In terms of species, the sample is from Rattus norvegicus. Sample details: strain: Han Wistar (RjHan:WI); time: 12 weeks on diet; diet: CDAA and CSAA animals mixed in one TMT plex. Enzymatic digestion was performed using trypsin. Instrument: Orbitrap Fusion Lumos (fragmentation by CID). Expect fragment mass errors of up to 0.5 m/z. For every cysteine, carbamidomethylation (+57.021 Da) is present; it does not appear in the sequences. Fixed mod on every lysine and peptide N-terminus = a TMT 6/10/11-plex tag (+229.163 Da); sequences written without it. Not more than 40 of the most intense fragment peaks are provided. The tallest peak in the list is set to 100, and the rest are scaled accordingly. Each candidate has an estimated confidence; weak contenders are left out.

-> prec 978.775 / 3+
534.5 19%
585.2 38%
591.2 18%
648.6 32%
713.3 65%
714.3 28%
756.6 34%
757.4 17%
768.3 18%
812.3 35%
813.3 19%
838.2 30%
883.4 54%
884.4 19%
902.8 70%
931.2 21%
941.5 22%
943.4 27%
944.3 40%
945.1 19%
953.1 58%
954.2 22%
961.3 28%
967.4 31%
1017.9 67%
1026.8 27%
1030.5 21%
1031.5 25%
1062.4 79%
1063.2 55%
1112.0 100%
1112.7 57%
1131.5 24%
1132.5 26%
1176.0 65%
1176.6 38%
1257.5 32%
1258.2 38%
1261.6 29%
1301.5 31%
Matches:
* GNDDHWIIDTDYDTFALQYSCR: 0.90
Modified residues: only the fixed ones
Calculated mass: 2933.3129 Da
Cleavages seen: 10 of 21
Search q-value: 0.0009
Protein match: Retinol-binding protein 4 (Rbp4, P04916)
Residues: 118-139
Peak assignments:
585.2: y4
713.3: y5
883.4: y21^3
768.3: b5
534.5: b7^2
591.2: b8^2
648.6: b9^2
756.6: b11^2
838.2: b12^2
1112.0: b17^2
1176.0: b18^2
1257.5: b19^2
714.3: y5 13C